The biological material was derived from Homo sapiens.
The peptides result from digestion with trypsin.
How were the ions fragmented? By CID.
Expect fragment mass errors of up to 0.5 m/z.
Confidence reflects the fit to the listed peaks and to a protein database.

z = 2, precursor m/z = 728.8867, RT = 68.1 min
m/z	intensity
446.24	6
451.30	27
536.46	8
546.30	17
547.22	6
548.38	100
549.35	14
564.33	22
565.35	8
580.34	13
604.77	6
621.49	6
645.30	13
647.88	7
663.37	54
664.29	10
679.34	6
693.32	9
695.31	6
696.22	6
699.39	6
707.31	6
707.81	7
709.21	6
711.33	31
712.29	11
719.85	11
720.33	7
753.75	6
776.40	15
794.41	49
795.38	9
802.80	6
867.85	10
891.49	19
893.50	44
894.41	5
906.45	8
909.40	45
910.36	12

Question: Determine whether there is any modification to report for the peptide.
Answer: Yes. To be listed: a TMTpro tag on K10.

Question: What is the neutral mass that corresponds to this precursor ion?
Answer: From (m/z − 1.00728) × 2 we get 1455.759 Da.

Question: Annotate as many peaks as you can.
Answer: 451.30: y1 +K(+304.21), 548.38: y2 +P, 893.50: y5 +VMD, 604.77: y8++ +DSI, 564.33: b5, 909.40: b8 +VMD, 546.30: b5-H2O, 645.30: b6-H2O, 891.49: b8-H2O, 663.37: y3 or b6, 776.40: b7-H2O or y4-H2O, 794.41: y4 or b7, 719.85: precursor-H2O++, 547.22: b5-H2O isotope, 549.35: y2 isotope, 565.35: b5 isotope, 894.41: y5 isotope, 910.36: b8 isotope

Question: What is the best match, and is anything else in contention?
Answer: TFDSIVMDPK(+304.21)
Chance of being right: 0.99

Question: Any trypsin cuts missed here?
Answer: No missed sites.

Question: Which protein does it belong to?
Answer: Protein disulfide-isomerase A4 (PDIA4, P13667), residues 534 to 543.